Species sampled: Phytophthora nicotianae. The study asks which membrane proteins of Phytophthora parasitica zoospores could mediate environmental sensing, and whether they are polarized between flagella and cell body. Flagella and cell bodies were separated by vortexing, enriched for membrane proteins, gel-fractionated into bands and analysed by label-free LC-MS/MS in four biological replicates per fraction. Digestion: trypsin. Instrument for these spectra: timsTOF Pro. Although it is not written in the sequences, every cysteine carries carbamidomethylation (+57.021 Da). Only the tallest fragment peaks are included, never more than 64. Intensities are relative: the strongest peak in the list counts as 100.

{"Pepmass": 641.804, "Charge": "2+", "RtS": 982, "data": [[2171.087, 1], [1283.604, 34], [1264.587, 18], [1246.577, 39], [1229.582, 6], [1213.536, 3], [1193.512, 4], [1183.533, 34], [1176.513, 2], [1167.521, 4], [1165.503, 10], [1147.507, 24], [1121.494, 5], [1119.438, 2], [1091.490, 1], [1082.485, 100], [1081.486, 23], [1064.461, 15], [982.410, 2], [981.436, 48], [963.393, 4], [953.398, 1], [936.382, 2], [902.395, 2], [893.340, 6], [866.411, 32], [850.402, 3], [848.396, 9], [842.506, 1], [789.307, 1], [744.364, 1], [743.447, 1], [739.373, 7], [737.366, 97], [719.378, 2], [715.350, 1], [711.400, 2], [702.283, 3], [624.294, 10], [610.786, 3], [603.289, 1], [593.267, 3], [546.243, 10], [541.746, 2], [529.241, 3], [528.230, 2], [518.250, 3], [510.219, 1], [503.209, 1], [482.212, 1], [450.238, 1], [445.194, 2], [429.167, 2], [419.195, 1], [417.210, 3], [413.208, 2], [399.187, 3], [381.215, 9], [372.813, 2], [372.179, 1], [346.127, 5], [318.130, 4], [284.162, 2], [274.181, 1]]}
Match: VTTDEPVCSFK (very strong, 99%)
Share of listed intensity explained: 57%
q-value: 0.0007
Order not shown by the fragments: P6-C8, S9-K11
Annotation: b3-H2O+ = 284.162, int(TTD) = 318.130, int(TDE) = 346.127, y3+ = 381.215, b4-H2O+ = 399.187, y8-H2O++ = 482.212, a5+ = 518.250, b5-H2O+ = 528.230, y9++ = 541.746, b5+ = 546.243, y6+ = 737.366, y7-H2O+ = 848.396, y7+ = 866.411, b8+ = 902.395, y8+ = 981.436, y9+ = 1082.485, y10+ = 1183.533